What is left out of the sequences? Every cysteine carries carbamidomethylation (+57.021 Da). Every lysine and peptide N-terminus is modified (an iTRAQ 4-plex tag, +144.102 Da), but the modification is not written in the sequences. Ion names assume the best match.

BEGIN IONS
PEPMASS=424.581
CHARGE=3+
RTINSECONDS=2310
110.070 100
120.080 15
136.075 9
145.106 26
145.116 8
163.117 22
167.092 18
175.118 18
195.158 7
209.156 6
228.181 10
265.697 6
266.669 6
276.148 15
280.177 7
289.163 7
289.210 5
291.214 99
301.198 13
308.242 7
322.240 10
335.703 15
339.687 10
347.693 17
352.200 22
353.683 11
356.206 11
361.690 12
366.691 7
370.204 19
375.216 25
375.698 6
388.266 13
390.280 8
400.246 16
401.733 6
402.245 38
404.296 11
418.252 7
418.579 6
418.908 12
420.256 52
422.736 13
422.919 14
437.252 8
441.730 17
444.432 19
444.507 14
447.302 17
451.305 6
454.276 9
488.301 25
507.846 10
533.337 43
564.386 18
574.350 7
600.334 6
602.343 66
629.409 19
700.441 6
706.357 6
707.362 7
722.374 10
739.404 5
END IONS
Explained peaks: y1+ 291.214, y2+ 420.256, y3+ 533.337, y4++ 335.703, b1+ 276.148, b2+ 375.216, b3+ 488.301, b4+ 602.343, b5+ 739.404, b5++ 370.204, y2-H2O+ 402.245, b5-NH3+ 722.374, b5-NH3++ 361.690, a4+ 574.350, prec-H2O+++ 418.579, prec-NH3+++ 418.908, immonium H 110.070, intact tag 145.106
ID: MVINHLEK (prob. 99%)
Mods: only the fixed ones; Bond coverage: 7 of 7; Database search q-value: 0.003; Protein match: T-complex protein 1 subunit theta (CCT8, P50990); Residues: 55-62; Species: Homo sapiens; Neutral mass: 1270.721 Da; Order taken from the database: none

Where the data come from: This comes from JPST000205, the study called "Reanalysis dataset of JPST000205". The sample material stems from Homo sapiens. Recorded for this sample: strain: HCT116; material: cells; health: colorectal cancer; itraq mix: metastatic clone (116, 117) vs non-metastatic parent clone (114, 115). Proteolysis: trypsin. MS instrument: LTQ Orbitrap Velos.